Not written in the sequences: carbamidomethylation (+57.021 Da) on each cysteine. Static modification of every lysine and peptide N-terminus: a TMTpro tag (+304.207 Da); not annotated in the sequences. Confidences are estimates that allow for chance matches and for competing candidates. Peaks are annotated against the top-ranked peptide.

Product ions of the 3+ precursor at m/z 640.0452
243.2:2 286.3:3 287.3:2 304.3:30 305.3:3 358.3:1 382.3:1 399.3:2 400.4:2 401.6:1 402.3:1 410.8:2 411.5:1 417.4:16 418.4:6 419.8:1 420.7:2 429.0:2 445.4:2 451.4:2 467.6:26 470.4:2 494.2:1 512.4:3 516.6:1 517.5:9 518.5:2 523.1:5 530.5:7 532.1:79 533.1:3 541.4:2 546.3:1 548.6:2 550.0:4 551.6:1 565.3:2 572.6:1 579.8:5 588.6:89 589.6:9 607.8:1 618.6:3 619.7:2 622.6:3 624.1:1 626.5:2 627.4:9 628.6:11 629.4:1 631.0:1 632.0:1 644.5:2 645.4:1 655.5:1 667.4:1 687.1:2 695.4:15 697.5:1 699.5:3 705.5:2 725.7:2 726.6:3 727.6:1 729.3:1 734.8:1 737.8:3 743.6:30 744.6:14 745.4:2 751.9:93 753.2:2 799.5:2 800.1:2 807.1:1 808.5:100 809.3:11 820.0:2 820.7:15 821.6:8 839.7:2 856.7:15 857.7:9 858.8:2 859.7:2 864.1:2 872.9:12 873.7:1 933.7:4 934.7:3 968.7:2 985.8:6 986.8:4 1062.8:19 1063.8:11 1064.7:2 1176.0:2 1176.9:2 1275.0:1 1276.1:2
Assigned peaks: 304.3 (y2+), 417.4 (y3+), 530.5 (y4+), 743.6 (y6+), 856.7 (y7+), 429.0 (y7++), 985.8 (y8+), 550.0 (y9++), 517.5 (b2+), 618.6 (b3+), 705.5 (b4+), 820.7 (b5+), 933.7 (b6+), 467.6 (b6++), 1062.8 (b7+), 532.1 (b7++), 588.6 (b8++), 695.4 (b10++), 751.9 (b11++), 808.5 (b12++), 872.9 (b13++), 286.3 (y2-H2O+), 399.3 (y3-H2O+), 512.4 (y4-H2O+), 627.4 (y5-NH3+), 725.7 (y6-H2O+), 726.6 (y6-NH3+), 839.7 (y7-NH3+), 523.1 (b7-H2O++), 518.5 (b2+ M+1), 727.6 (y6-NH3+ M+1), 744.6 (y6+ M+1), 821.6 (b5+ M+1), 857.7 (y7+ M+1), 934.7 (b6+ M+1), 986.8 (y8+ M+1), 1063.8 (b7+ M+1)
What it could be:
1. IVTSDLEIVNILER | almost certain
PTMs: only the fixed ones
Molecular formula: C79[13C]7H149N19[15N]2O27
Intensity explained: 82%
Bond coverage: 11 of 13
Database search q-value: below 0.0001
Species: Homo sapiens
Neutral mass: 1917.114 Da

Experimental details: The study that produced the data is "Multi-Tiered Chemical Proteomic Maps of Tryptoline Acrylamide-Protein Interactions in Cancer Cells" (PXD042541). Sample source (organism): Homo sapiens. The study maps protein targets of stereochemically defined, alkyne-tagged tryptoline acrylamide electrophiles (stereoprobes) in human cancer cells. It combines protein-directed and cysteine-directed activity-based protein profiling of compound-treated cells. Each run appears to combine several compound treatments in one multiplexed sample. Experimental condition: strain: Ramos; material: cells. Cleaved with trypsin. The spectra were recorded with CID fragmentation. The fragment scans are low resolution (about ±0.5 m/z).